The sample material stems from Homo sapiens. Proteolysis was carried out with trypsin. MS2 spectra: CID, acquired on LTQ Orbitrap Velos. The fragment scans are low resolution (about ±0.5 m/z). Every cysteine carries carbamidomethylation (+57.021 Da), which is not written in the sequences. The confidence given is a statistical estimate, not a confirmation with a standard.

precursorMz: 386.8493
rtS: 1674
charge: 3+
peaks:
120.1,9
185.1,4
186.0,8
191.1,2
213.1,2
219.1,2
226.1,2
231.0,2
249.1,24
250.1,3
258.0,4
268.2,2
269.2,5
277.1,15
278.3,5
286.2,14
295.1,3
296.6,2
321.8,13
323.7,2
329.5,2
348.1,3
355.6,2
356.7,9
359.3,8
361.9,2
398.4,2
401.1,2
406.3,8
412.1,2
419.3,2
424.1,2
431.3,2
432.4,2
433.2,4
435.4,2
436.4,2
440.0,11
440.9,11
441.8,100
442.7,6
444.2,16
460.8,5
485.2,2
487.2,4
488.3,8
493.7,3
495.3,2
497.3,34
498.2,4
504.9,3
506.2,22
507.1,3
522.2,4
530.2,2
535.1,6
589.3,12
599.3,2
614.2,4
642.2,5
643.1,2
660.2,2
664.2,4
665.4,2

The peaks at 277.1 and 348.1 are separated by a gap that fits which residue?
For a gap of 71.0, the match is alanine (A), with residue mass 71.0.

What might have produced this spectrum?
FEAFEHENK[+8.0142] (firm)

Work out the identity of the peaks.
Imm-F 120.1
a2 249.1
y2 269.2
b2 277.1
b3 348.1
y3 398.4
y6++ 406.3
y7++ 441.8
y8-H2O++ 497.3
y8++ 506.2
y4 535.1
y5 664.2
y5 13C 665.4

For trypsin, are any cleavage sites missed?
Zero.

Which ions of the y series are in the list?
y2, y3, y4, y5, y6, y7 and y8.